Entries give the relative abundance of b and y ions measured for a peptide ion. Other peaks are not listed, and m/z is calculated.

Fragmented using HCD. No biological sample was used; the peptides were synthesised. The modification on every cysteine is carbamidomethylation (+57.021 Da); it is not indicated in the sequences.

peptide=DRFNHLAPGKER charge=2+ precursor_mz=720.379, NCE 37
175.119 75 y1
272.135 17 b2
304.162 8 y2
419.204 4 b3
427.717 6 b7++
432.257 3 y3
454.259 6 y8++
489.278 6 y4
504.754 2 b9++
511.281 5 y9++
533.247 8 b4
584.815 4 y10++
586.331 51 y5
633.323 5 b11++
657.368 48 y6
662.865 100 y11++
670.306 15 b5
770.452 31 y7
783.390 17 b6
854.427 37 b7
907.511 18 y8
1008.501 3 b9
1021.554 13 y9
1136.596 5 b10
1168.622 13 y10
1265.639 8 b11

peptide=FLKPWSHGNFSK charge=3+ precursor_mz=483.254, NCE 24
147.113 12 y1
234.145 3 y2
261.160 16 b2
345.172 10 y6++
381.213 1 y3
388.688 2 y7++
389.255 2 b3
448.742 4 b7++
477.253 25 b8++
481.728 3 y8++
530.254 85 y9++
534.275 3 b9++
552.278 18 y5
594.301 100 y10++
607.809 6 b10++
650.844 19 y11++
689.337 6 y6
759.419 3 b6
776.369 9 y7
962.448 3 y8
1059.501 8 y9

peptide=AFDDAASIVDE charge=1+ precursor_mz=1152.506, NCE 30
148.060 4 y1
219.113 15 b2
263.087 9 y2
334.140 24 b3
362.156 21 y3
449.167 83 b4
520.204 100 b5
591.241 52 b6
678.273 52 b7
791.357 7 b8
890.425 8 b9

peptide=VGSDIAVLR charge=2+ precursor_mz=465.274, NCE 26
157.097 28 b2
175.119 7 y1
244.129 8 b3
286.200 3 y5++
288.203 10 y2
359.156 16 b4
387.229 2 y7++
387.271 16 y3
415.740 1 y8++
458.309 75 y4
472.240 7 b5
543.277 4 b6
571.393 30 y5
642.346 2 b7
686.420 24 y6
755.430 2 b8
773.452 55 y7
830.473 100 y8

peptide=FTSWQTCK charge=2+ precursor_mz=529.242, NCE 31
147.113 7 y1
249.123 21 b2
307.143 17 y2
361.668 4 y5++
405.184 2 y6++
408.191 29 y3
455.708 6 y7++
536.250 28 y4
722.329 35 y5
809.361 100 y6
910.409 38 y7

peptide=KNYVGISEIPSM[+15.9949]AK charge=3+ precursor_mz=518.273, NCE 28
136.074 2 Imm-Y
275.139 26 y5++
331.681 3 y6++
338.195 1 b6++
365.185 2 y3
381.711 2 b7++
406.208 1 b3
446.232 1 b8++
452.217 5 y4
505.277 4 b4
549.270 100 y5
562.298 12 b5
662.354 8 y6
675.382 15 b6
762.414 4 b7
791.397 3 y7
878.429 4 y8
891.457 35 b8
1004.541 3 b9